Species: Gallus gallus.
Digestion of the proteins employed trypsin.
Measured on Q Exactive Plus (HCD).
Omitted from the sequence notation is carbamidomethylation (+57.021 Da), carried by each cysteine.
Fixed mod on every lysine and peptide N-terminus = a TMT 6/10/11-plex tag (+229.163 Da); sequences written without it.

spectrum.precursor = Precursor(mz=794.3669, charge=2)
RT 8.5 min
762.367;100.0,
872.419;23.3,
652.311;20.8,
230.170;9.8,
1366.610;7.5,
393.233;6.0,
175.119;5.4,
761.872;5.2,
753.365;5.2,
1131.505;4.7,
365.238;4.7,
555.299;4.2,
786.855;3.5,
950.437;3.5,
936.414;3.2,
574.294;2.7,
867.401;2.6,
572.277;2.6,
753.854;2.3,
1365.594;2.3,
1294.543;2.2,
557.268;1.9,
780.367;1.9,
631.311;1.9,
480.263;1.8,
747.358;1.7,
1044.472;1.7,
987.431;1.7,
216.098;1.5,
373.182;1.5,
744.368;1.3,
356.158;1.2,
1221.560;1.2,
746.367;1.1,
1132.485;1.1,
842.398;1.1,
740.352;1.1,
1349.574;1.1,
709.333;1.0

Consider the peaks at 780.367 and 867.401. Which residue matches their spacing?
The gap equals 87.034 and corresponds to serine (S), which has a residue mass of 87.032.

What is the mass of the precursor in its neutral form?
Subtract 1.00728 from the m/z and multiply the result by 2: 1586.719 Da.

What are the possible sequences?
- YSGN[Deamidated]GASM[Oxidation]PSSQR, 0.98

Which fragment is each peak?
y1 175.119
y5 574.294
y9 936.414
b1 393.233
b2 480.263
b4 652.311
b5 709.333
b6 780.367
b7 867.401
y3-NH3 373.182
y5-NH3 557.268
y9-CH4SO 872.419
y11-CH4SO 1044.472
y12-CH4SO 1131.505
b6-H2O 762.367
b8-CH4SO 950.437
b11-CH4SO 1221.560
a1 365.238
internal SQ 216.098
whole tag 230.170

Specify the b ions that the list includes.
b1, b2, b4, b5, b6 and b7.

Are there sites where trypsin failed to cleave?
None were missed.